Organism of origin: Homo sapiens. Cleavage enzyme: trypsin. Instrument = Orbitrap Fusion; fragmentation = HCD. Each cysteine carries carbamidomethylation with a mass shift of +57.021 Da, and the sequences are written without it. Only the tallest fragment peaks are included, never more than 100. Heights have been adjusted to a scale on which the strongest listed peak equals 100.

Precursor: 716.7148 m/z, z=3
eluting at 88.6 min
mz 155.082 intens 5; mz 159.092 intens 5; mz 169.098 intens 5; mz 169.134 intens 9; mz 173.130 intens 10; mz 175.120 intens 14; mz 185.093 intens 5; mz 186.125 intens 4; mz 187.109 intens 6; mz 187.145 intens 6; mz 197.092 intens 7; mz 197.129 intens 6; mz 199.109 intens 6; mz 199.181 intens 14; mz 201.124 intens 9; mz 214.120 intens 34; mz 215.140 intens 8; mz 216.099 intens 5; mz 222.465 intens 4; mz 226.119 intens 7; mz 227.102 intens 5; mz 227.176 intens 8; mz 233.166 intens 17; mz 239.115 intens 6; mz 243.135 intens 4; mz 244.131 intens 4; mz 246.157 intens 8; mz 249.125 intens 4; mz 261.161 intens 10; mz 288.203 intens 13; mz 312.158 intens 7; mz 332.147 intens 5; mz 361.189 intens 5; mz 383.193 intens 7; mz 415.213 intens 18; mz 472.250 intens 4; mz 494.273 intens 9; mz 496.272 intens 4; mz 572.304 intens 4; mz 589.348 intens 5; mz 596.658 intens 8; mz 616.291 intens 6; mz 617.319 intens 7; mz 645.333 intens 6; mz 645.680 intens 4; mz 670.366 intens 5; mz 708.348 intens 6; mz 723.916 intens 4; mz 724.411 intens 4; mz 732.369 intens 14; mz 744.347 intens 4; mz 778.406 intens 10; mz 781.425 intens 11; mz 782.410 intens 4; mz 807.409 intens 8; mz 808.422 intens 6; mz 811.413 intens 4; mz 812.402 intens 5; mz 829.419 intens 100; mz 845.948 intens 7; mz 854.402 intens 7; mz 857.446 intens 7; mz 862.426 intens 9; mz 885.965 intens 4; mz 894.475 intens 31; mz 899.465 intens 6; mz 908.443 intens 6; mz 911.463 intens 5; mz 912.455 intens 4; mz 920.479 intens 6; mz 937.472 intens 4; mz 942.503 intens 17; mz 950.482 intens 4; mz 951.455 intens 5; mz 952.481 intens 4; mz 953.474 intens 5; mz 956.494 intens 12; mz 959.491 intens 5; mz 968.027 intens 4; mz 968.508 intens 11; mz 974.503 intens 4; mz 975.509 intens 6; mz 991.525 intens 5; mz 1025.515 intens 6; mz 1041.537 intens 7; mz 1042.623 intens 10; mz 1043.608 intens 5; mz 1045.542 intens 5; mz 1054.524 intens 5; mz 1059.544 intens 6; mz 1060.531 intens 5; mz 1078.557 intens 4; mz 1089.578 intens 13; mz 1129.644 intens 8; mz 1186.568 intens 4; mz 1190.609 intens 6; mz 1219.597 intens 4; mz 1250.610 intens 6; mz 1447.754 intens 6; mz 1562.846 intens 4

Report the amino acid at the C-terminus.
R = arginine.

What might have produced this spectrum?
LFEGVAINNTFLPSQNDLR
Probability: 0.99

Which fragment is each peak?
829.419 [y7]; 415.213 [y7²⁺]; 942.503 [y8]; 233.166 [a2]; 732.369 [y6]; 175.120 [y1]; 288.203 [y2]; 1089.578 [y9]; 261.161 [b2]; 1041.537 [b10-H2O]; 1190.609 [y10]; 645.333 [y5]; 1059.544 [b10]; 812.402 [y7-NH3]; 811.413 [y7-H2O]

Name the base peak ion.
The signal at m/z 829.419 is annotated y7: the last 7 residues (PSQNDLR), charge 1+.

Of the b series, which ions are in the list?
b2 and b10.